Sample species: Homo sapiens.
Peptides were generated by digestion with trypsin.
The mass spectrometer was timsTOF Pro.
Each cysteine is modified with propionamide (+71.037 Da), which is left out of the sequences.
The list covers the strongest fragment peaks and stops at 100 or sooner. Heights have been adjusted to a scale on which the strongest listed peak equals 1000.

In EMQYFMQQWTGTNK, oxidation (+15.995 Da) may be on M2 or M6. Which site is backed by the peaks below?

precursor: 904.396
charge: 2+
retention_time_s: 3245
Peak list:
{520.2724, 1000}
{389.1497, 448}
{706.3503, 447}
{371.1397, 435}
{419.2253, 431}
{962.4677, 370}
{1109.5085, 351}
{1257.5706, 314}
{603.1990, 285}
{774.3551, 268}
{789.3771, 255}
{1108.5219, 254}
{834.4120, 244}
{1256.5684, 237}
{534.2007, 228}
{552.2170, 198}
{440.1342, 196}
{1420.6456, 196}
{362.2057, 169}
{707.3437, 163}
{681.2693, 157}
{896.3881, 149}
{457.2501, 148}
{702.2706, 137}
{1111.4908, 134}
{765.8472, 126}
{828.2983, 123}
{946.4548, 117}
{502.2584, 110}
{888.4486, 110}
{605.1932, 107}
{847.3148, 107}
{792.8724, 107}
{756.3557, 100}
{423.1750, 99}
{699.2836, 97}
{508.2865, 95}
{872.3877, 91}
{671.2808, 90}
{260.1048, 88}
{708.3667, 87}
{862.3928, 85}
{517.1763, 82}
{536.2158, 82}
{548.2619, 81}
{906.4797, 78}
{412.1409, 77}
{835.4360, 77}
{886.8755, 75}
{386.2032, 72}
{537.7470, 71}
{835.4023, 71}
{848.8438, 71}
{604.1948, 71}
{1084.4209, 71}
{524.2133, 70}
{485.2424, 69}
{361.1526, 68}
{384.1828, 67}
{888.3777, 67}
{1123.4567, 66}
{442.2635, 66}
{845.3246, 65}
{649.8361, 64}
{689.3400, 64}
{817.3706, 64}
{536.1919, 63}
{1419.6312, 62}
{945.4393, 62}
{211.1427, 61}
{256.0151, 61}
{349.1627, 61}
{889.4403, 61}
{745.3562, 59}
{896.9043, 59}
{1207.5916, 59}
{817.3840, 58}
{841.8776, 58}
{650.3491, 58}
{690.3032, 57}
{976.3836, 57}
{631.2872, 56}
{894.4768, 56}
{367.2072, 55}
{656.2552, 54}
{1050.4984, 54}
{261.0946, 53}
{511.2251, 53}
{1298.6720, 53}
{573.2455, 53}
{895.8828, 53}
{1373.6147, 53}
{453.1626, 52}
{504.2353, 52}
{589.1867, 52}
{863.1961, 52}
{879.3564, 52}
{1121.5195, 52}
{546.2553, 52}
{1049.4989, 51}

b3 at 389.1497, y12²⁺ at 774.3551 and y9 at 1109.5085: consistent with M6, not with M2. The modification is assigned to M6: EMQYFM[Oxidation]QQWTGTNK.

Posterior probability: 99%
Identified fragments: 362.2057 (y3); 419.2253 (y4); 520.2724 (y5); 706.3503 (y6); 834.4120 (y7); 962.4677 (y8); 1109.5085 (y9); 1256.5684 (y10); 1419.6312 (y11); 774.3551 (y12²⁺); 261.0946 (b2); 389.1497 (b3); 552.2170 (b4); 699.2836 (b5); 502.2584 (y5-H2O); 817.3840 (y7-NH3); 945.4393 (y8-NH3); 546.2553 (y9-H2O²⁺); 765.8472 (y12-NH3²⁺); 371.1397 (b3-H2O); 534.2007 (b4-H2O); 681.2693 (b5-H2O); 828.2983 (b6-H2O); 1084.4209 (b8-H2O); 361.1526 (a3); 895.8828 (precursor-NH3²⁺); 260.1048 (internal-MQ); 1257.5706 (y10+i)